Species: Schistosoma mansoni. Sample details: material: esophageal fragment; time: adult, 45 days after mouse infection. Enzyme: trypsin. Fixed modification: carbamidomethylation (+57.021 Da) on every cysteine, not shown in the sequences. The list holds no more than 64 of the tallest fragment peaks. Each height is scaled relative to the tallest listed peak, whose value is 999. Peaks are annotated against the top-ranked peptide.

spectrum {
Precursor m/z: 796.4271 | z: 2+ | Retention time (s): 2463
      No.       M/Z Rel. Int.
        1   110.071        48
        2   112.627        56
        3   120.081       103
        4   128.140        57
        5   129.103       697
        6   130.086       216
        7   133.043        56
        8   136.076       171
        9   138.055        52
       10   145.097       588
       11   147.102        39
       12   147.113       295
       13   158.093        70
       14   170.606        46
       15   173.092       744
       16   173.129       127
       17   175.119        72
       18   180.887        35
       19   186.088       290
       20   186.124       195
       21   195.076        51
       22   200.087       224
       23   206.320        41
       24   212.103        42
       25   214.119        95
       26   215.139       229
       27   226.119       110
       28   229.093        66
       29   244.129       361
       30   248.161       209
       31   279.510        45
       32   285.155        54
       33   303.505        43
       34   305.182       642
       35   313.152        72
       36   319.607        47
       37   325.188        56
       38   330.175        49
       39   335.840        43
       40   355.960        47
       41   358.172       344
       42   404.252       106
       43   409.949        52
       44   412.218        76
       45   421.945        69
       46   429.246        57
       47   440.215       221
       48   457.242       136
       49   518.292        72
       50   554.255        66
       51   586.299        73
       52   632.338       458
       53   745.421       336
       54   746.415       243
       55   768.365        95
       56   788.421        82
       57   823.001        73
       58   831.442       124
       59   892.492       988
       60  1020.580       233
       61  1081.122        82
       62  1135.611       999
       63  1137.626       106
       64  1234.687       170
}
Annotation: 147.11 y1 | 248.16 y2 | 305.18 y3 | 404.25 y4 | 518.29 y5 | 632.34 y6 | 745.42 y7 | 892.49 y8 | 1020.58 y9 | 1135.61 y10 | 1234.69 y11 | 173.09 b2 | 244.13 b3 | 358.17 b4 | 457.24 b5 | 129.10 y1-18 | 130.09 y1-17 | 226.12 b3-18 | 440.22 b5-17 | 554.26 b6-18 | 586.30 b11-17^2 | 145.10 a2 | 330.18 a4 | 429.25 a5 | 158.09 internal AN-28 | 186.09 internal AN | 186.12 internal NV-28 | 214.12 internal NV | 229.09 internal NN | 285.16 internal ANV | 120.08 imm(F)
Proposed peptide: TAANVDKFLNNVGTK, 99%
PTMs: none | Monoisotopic mass: 1590.8366 Da | Error: +1.9 ppm | Backbone bonds with an ion: 13 of 14 | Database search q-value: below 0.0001 | Taxon: Schistosoma mansoni | Neutral mass: 1590.840 Da